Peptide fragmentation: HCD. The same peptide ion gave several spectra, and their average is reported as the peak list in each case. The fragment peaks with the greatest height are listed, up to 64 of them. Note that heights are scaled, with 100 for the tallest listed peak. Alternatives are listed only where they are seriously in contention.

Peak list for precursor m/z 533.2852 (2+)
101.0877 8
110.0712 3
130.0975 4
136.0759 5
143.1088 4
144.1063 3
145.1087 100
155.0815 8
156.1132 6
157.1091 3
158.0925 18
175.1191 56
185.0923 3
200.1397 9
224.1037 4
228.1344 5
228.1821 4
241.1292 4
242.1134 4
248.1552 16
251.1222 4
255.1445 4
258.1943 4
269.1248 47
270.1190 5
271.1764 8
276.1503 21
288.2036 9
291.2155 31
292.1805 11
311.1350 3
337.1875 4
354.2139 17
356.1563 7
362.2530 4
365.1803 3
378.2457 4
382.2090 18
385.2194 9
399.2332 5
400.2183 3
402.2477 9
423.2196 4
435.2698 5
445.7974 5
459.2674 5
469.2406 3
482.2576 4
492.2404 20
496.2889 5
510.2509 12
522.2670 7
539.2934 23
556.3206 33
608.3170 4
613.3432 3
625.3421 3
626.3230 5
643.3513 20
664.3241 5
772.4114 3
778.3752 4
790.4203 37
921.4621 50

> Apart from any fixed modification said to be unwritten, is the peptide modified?
Yes. Modification entry: an iTRAQ 4-plex tag on the N-terminus.

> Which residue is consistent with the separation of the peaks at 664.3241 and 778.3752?
Gap: 114.0511 | Match: asparagine (N) | Residue mass: 114.0429

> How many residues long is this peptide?
8 residues long.

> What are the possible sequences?
(itraq4)-MFSPGNLR
How sure: 0.99

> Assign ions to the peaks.
175.1191 y1, 288.2036 y2, 402.2477 y3, 459.2674 y4, 556.3206 y5, 643.3513 y6, 790.4203 y7, 276.1503 b1, 423.2196 b2, 510.2509 b3, 664.3241 b5, 778.3752 b6, 157.1091 y1-H2O, 158.0925 y1-NH3, 271.1764 y2-NH3, 385.2194 y3-NH3, 539.2934 y5-NH3, 625.3421 y6-H2O, 626.3230 y6-NH3, 772.4114 y7-H2O, 492.2404 b3-H2O, 248.1552 a1, 482.2576 a3, 155.0815 internal-PG, 185.0923 internal-SP, 200.1397 internal-NL-CO, 224.1037 internal-SPG-H2O, 228.1344 internal-NL, 242.1134 internal-SPG, 269.1248 internal-PGN, 356.1563 internal-SPGN, 382.2090 internal-PGNL, 145.1087 cleaved tag

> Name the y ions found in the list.
y1, y2, y3, y4, y5, y6 and y7.